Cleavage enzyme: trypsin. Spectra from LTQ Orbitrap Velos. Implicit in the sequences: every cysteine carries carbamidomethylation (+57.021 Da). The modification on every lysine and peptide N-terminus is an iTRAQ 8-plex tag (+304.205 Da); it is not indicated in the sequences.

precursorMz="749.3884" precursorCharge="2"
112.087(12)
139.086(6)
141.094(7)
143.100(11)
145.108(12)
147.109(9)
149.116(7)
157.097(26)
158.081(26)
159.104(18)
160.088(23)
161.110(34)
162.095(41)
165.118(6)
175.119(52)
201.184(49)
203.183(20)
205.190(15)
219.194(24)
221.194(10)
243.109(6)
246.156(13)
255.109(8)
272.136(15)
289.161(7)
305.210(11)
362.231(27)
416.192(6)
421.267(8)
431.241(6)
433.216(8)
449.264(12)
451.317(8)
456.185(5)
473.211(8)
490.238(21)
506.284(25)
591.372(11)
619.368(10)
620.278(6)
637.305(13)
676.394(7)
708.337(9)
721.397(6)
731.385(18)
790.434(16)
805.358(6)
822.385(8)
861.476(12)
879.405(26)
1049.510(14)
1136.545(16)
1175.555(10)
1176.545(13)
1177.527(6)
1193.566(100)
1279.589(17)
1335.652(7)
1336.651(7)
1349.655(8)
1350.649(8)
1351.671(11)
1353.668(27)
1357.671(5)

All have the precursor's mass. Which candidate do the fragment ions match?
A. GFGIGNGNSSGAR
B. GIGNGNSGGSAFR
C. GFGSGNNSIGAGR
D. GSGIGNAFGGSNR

Selected: D, GSGIGNAFGGSNR. Matched ions (b and y): 4 for A, 3 for B, 3 for C and 17 for D.

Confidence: 99%
Labelled peaks: 112.087 is R-NH3 immonium, 175.119 is y1, 243.109 is int GNA, 272.136 is y2-NH3, 289.161 is y2, 305.210 is cleaved tag, 362.231 is b1, 416.192 is y4-NH3, 421.267 is a2, 433.216 is y4, 449.264 is b2, 473.211 is y5-NH3, 490.238 is y5, 506.284 is b3, 591.372 is a4, 619.368 is b4, 620.278 is y6-NH3, 637.305 is y6, 676.394 is b5, 708.337 is y7, 790.434 is b6, 805.358 is y8-NH3, 822.385 is y8, 861.476 is b7, 879.405 is y9, 1049.510 is y11, 1136.545 is y12